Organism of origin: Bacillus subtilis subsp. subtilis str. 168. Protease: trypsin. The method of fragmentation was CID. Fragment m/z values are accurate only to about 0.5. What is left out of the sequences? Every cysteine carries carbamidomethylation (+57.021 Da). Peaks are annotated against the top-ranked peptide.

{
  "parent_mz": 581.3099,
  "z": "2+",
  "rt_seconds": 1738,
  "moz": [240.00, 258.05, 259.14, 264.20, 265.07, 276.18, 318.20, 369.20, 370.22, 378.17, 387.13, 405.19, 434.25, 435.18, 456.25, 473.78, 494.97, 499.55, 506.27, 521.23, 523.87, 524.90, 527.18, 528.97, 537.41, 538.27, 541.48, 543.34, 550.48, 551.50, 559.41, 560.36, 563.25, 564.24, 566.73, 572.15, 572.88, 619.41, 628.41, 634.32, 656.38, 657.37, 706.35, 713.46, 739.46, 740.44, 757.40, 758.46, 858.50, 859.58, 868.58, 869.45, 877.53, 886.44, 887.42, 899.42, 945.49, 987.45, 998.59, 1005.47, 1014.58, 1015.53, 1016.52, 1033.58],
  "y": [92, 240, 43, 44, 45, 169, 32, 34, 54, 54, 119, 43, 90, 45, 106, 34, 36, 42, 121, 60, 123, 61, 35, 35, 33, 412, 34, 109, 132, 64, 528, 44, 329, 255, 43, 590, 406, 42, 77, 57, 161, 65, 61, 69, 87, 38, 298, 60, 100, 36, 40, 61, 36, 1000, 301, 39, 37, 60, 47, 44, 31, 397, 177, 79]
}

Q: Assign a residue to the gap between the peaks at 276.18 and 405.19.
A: gap=129.01; residue=glutamate (E); residue mass=129.04

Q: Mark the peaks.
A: {"y2 +EK": 276.18, "y3 +E": 405.19, "y4 +T": 506.27, "y5 +L": 619.41, "y6 +S": 706.35, "y9 +EGL": 1005.47, "b4": 456.25, "b5 +S": 543.34, "b6 +L": 656.38, "b7 +T": 757.40, "b8 +E": 886.44, "b9 +E": 1015.53, "y3-H2O": 387.13, "b7-H2O": 739.46, "b8-NH3": 869.45, "b9-NH3": 998.59, "a6": 628.41, "a2 or y2-H2O": 258.05, "y8-H2O or a8": 858.50, "prec-H2O++": 572.15, "b6 iso1": 657.37, "b7 iso1": 758.46, "b8 iso1": 887.42, "b9 iso1": 1016.52}

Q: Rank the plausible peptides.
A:
* REGLSLTEEK, probability 99%

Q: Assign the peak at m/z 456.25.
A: For m/z 456.25, the assignment is b4: the first 4 residues (REGL), charge 1+.

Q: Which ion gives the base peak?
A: m/z: 886.44 | Ion: b8 | Description: the first 8 residues (REGLSLTE), charge 1+

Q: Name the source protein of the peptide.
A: Acetoin:2,6-dichlorophenolindophenol oxidoreductase subunit alpha (acoA, O31404), residues 6 to 15.